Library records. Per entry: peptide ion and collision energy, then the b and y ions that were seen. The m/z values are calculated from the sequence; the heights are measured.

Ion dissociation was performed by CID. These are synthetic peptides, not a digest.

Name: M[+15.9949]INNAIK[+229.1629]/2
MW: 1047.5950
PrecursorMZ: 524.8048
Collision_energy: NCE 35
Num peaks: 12
261.127 13 b2
337.724 5 y4++
375.170 11 b3
376.276 100 y1
394.745 6 y5++
451.287 41 y6++
489.360 73 y2
560.397 60 y3
673.334 39 b6
674.440 20 y4
788.483 25 y5
901.567 5 y6

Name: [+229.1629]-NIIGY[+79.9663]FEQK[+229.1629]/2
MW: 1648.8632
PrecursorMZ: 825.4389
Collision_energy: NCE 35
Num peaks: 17
344.213 59 b1
376.276 49 y1
457.297 79 b2
504.334 35 y2
570.381 68 b3
597.294 2 y7++
627.403 18 b4
633.377 11 y3
780.445 27 y4
870.432 17 b5
1017.501 10 b6
1023.475 14 y5
1080.496 100 y6
1146.543 33 b7
1193.581 72 y7
1274.602 33 b8
1306.665 18 y8

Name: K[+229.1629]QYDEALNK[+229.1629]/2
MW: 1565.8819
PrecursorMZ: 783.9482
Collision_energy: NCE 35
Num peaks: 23
376.276 31 y1
382.711 1 b4++
402.245 2 y5++
447.232 1 b5++
482.750 3 b6++
486.324 14 b2
490.319 20 y2
539.293 2 b7++
541.290 4 y7++
596.314 2 b8++
603.403 18 y3
605.319 3 y8++
649.387 14 b3
674.440 36 y4
764.414 100 b4
803.482 75 y5
893.457 25 b5
918.509 14 y6
964.494 13 b6
1077.578 17 b7
1081.573 23 y7
1191.621 16 b8
1209.631 11 y8

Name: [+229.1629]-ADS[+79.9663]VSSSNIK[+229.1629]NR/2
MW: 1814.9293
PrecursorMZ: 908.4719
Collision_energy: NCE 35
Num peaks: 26
289.162 3 y2
301.207 5 b1
416.234 100 b2
524.309 1 y7++
567.825 2 y8++
583.233 5 b3
646.420 19 y3
682.301 2 b4
700.858 22 y10++
758.372 10 y11++
759.504 9 y4
764.395 7 b10++
769.333 2 b5
821.416 17 b11++
856.365 3 b6
873.547 22 y5
943.397 1 b7
960.579 15 y6
1047.611 20 y7
1057.440 5 b8
1134.643 28 y8
1170.524 6 b9
1233.711 29 y9
1400.710 61 y10
1527.782 4 b10
1641.825 6 b11

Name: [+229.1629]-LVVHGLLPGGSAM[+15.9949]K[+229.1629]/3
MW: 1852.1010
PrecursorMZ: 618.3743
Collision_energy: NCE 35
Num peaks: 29
339.729 10 b4++
368.239 52 b5++
369.704 1 y5++
376.276 7 y1
424.781 84 b6++
442.323 1 b2
446.742 100 y7++
481.323 80 b7++
503.284 15 y8++
523.311 7 y2
529.850 2 b8++
541.391 6 b3
558.361 7 b9++
586.871 6 b10++
588.336 3 y10++
594.348 8 y3
630.387 4 b11++
656.866 6 y11++
665.906 5 b12++
678.450 6 b4
681.380 4 y4
735.471 3 b5
738.402 6 y5
739.424 5 b13++
795.423 7 y6
848.556 11 b6
892.476 70 y7
961.640 42 b7
1005.560 2 y8

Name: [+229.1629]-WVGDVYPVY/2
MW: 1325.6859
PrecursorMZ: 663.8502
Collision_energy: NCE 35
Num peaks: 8
378.202 51 y3
541.266 11 y4
572.339 20 b3
640.334 3 y5
755.361 2 y6
786.435 15 b5
949.498 100 b6
1145.619 5 b8

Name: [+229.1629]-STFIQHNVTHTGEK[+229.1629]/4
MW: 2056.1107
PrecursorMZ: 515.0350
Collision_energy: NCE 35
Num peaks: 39
253.163 2 y2++
301.170 1 y6+++
317.202 1 b1
332.197 9 y4++
334.192 1 y7+++
372.207 1 y8+++
376.276 32 y1
400.727 5 y5++
417.893 16 y9+++
418.250 4 b2
451.251 14 y6++
460.579 10 y10+++
465.584 24 b10+++
472.264 32 b6++
498.274 50 y11+++
499.267 100 b11+++
500.785 26 y7++
505.318 17 y2
518.274 1 b12+++
529.285 20 b7++
547.297 5 y12+++
557.806 32 y8++
561.288 18 b13+++
562.340 52 y3
565.318 60 b3
578.819 17 b8++
580.979 8 y13+++
626.336 51 y9++
629.343 32 b9++
663.387 20 y4
678.402 35 b4
690.365 16 y10++
697.873 24 b10++
746.907 2 y11++
800.446 2 y5
806.461 33 b5
841.428 1 b13++
870.965 1 y13++
901.494 2 y6

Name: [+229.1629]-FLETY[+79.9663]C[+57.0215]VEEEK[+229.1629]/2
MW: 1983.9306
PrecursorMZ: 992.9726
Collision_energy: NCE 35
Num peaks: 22
376.276 70 y1
377.239 69 b1
490.323 64 b2
505.318 57 y2
619.365 100 b3
633.270 3 y7++
634.361 67 y3
720.413 30 b4
748.315 3 y9++
763.404 45 y4
862.472 28 y5
963.443 25 b5
1022.503 43 y6
1123.473 22 b6
1222.542 29 b7
1265.532 29 y7
1351.584 62 b8
1366.580 81 y8
1480.627 46 b9
1495.623 4 y9
1608.707 43 y10
1609.669 70 b10

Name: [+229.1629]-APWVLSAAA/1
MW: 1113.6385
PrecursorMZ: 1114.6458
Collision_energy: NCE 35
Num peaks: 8
398.260 1 b2
584.339 21 b3
683.408 55 b4
796.492 68 b5
814.446 18 y8
883.524 52 b6
954.561 75 b7
1025.598 100 b8

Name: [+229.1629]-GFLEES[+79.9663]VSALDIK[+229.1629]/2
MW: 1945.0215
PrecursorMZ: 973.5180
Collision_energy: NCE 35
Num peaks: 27
287.192 1 b1
376.276 31 y1
434.260 4 b2
487.808 2 y7++
489.360 25 y2
547.344 4 b3
571.307 5 y8++
604.387 19 y3
635.828 2 y9++
676.387 17 b4
700.350 8 y10++
717.471 8 y4
756.892 2 y11++
788.508 10 y5
805.429 10 b5
830.426 10 y12++
875.540 100 y6
1071.496 2 b7
1141.607 2 y8
1158.528 3 b8
1229.565 2 b9
1342.649 11 b10
1399.692 1 y10
1457.676 9 b11
1512.776 1 y11
1570.760 5 b12
1659.844 2 y12